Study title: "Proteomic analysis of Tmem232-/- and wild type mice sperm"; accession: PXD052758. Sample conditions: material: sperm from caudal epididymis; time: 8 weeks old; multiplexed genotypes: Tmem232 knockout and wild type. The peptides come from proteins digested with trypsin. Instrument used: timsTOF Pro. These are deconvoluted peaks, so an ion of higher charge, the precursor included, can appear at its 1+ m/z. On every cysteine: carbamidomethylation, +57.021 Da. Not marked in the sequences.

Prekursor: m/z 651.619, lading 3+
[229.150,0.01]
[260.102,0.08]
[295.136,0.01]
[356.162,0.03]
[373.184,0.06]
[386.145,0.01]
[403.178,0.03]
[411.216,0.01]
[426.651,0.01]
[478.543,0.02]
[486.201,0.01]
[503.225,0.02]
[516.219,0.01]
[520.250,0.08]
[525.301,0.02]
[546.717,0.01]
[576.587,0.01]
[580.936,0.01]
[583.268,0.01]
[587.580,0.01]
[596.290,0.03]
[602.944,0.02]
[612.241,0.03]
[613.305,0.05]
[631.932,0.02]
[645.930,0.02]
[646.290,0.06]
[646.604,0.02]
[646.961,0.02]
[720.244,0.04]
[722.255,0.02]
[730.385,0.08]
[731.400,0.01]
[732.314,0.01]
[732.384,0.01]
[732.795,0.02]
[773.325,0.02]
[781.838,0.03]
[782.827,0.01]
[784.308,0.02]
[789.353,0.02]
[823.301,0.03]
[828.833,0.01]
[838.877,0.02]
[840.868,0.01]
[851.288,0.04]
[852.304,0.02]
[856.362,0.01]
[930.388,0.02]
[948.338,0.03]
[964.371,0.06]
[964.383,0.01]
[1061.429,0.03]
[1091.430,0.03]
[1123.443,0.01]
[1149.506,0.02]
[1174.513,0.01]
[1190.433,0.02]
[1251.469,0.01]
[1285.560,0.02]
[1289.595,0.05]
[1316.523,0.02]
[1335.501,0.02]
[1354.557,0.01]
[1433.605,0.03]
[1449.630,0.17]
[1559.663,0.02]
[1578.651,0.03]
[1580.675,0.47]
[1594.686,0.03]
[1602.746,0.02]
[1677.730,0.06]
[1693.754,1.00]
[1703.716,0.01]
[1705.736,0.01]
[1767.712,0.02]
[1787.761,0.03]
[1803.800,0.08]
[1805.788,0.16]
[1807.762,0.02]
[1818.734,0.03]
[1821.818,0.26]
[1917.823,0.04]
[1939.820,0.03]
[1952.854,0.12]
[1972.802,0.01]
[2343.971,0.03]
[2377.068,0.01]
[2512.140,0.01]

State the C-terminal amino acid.
Valine, V.

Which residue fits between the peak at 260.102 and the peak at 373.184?
Measured gap 113.082 versus residue mass 113.084: a match to leucine or isoleucine (L/I).

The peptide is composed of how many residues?
Residue count: 15.

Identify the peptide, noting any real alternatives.
MQIMCCRNEPLCNKV, probable, 90%

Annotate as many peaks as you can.
y13 (1693.754) | y12 (1580.675) | y14 (1821.818) | y11 (1449.630) | precursor (1952.854) | y6 (730.385) | b2 (260.102) | y14-H2O (1803.800) | y4 (520.250) | b3 (373.184) | int(PLCNK) (613.305) | y10 (1289.595) | y12-H2O++ (781.838) | b9++ (612.241) | b3-NH3 (356.162) | b11 (1433.605) | b14-NH3 (1818.734) | y13-NH3++ (838.877) | y4-NH3 (503.225) | y2-NH3 (229.150)